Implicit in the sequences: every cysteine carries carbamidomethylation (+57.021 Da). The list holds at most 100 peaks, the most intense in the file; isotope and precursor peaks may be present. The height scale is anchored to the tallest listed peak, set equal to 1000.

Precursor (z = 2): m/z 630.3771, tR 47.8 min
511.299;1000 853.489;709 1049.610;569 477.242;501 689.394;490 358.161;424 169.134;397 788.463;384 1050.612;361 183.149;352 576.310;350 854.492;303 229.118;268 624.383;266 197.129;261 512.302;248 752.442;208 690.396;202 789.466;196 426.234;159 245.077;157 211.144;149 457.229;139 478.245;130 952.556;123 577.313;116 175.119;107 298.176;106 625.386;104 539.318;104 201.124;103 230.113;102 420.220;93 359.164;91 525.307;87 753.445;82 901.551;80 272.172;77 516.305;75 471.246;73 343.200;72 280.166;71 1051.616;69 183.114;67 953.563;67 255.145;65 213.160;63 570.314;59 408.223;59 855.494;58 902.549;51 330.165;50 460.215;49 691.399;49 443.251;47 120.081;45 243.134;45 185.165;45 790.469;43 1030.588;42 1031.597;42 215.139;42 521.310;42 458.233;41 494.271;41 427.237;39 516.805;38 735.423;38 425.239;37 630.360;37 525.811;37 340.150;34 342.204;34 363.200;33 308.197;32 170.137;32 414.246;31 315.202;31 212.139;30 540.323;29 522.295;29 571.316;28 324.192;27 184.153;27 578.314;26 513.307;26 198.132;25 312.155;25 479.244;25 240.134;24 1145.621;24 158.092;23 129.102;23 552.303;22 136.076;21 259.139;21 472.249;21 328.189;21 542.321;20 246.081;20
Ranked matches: {"PLPVTQLPAAPR": "99%"}
Theoretical neutral mass: 1258.7398 Da; Mass error: -0.1 ppm; Share of listed intensity explained: 57%; Cleavages seen: 9 of 11; Protein: Arylsulfatase G (ARSG, Q96EG1); Organism: Homo sapiens; Observed mass: 1258.740 Da; Order not fixed by the main ion series: P1-L2
Peaks accounted for: 511.299 [y5], 853.489 [y8], 1049.610 [y10], 169.134 [int. PV-CO], 1050.612 [y10 13C], 183.149 [a2], 854.492 [y8 13C], 624.383 [y6], 197.129 [int. PV], 512.302 [y5 13C], 752.442 [y7], 426.234 [int. PVTQ], 211.144 [b2], 952.556 [y9], 175.119 [y1], 298.176 [int. PVT], 625.386 [y6 13C], 539.318 [int. PVTQL], 201.124 [int. VT], 230.113 [int. TQ], 525.307 [y10^2+], 753.445 [y7 13C], 272.172 [y2], 516.305 [y10-H2O^2+], 343.200 [int. TQL], 280.166 [int. PVT-H2O], 1051.616 [y10 13C2], 183.114 [int. VT-H2O], 953.563 [y9 13C], 255.145 [y2-NH3], 855.494 [y8 13C2], 494.271 [y5-NH3], 427.237 [int. PVTQ 13C], 516.805 [y10-H2O^2+ 13C], 525.811 [y10^2+ 13C], 308.197 [b3], 170.137 [int. PV-CO 13C], 414.246 [y4], 540.323 [int. PVTQL 13C], 184.153 [a2 13C], 513.307 [y5 13C2], 198.132 [int. PV 13C], 240.134 [int. PAA], 158.092 [y1-NH3]

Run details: The sample is from Homo sapiens. Method used for fragmentation: HCD.